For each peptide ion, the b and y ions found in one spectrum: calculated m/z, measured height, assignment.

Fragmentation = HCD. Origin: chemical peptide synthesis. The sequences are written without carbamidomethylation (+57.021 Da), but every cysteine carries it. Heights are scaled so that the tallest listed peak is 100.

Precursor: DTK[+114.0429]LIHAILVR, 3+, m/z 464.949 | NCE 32
mz[175.119]=18 [y1+] mz[217.082]=13 [b2+] mz[274.187]=8 [y2+] mz[354.729]=74 [y6++] mz[387.271]=38 [y3+] mz[411.271]=26 [y7++]
mz[411.727]=2 [b6++] mz[459.220]=4 [b3+] mz[467.813]=39 [y8++] mz[500.355]=52 [y4+] mz[571.393]=100 [y5+] mz[572.304]=3 [b4+]
mz[588.882]=49 [y9++] mz[639.406]=6 [y10++] mz[685.388]=2 [b5+] mz[708.452]=52 [y6+] mz[821.536]=25 [y7+] mz[934.620]=11 [y8+]

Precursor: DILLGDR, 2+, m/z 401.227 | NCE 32
mz[175.119]=35 [y1+] mz[229.118]=41 [b2+] mz[290.146]=2 [y2+] mz[342.202]=6 [b3+] mz[347.167]=45 [y3+] mz[460.251]=68 [y4+]
mz[573.336]=100 [y5+]

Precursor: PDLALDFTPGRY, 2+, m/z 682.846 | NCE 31
mz[182.081]=45 [y1+] mz[213.087]=100 [b2+] mz[326.171]=71 [b3+] mz[395.204]=2 [y3+] mz[397.208]=48 [b4+] mz[492.257]=40 [y4+]
mz[510.292]=10 [b5+] mz[592.309]=12 [b11++] mz[593.304]=24 [y5+] mz[625.319]=12 [b6+] mz[740.373]=50 [y6+] mz[855.400]=67 [y7+]
mz[968.484]=50 [y8+] mz[1039.521]=38 [y9+] mz[1152.605]=19 [y10+] mz[1183.611]=12 [b11+] mz[1267.632]=57 [y11+]

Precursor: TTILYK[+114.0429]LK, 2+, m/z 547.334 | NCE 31
mz[147.113]=6 [y1+] mz[203.103]=39 [b2+] mz[260.197]=7 [y2+] mz[316.187]=13 [b3+] mz[389.745]=2 [y5++] mz[429.271]=4 [b4+]
mz[446.287]=3 [y6++] mz[502.335]=29 [y3+] mz[665.398]=92 [y4+] mz[778.482]=100 [y5+] mz[891.566]=63 [y6+] mz[992.614]=4 [y7+]

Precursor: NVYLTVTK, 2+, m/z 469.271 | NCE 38
mz[147.113]=33 [y1+] mz[214.119]=30 [b2+] mz[248.160]=100 [y2+] mz[347.229]=37 [y3+] mz[377.182]=7 [b3+] mz[448.277]=58 [y4+]
mz[561.361]=39 [y5+] mz[724.424]=43 [y6+]

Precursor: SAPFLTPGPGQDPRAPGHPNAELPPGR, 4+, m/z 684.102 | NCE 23
mz[175.119]=2 [y1+] mz[475.756]=8 [y9++] mz[516.282]=4 [b5+] mz[522.615]=23 [y15+++] mz[617.329]=6 [b6+] mz[655.001]=4 [y19+++]
mz[674.008]=6 [y20+++] mz[706.359]=100 [y21+++] mz[740.042]=33 [y22+++] mz[777.737]=12 [y23+++] mz[783.418]=12 [y15++] mz[826.759]=4 [y24+++]
mz[859.110]=2 [y25+++] mz[933.472]=2 [y18++] mz[1010.509]=6 [y20++] mz[1109.559]=2 [y22++]

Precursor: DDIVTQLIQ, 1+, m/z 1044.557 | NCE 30
mz[147.076]=13 [y1+] mz[231.061]=7 [b2+] mz[260.160]=19 [y2+] mz[344.145]=100 [b3+] mz[443.214]=57 [b4+] mz[544.261]=21 [b5+]
mz[672.320]=23 [b6+] mz[785.404]=41 [b7+]

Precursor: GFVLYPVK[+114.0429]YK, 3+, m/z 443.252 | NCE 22
mz[147.113]=2 [y1+] mz[205.097]=42 [b2+] mz[304.166]=25 [b3+] mz[374.721]=91 [y5++] mz[417.250]=5 [b4+] mz[456.253]=74 [y6++]
mz[552.314]=10 [y3+] mz[562.329]=8 [y8++] mz[580.313]=3 [b5+] mz[651.382]=8 [y4+] mz[748.435]=100 [y5+] mz[911.499]=22 [y6+]
mz[1024.583]=1 [y7+]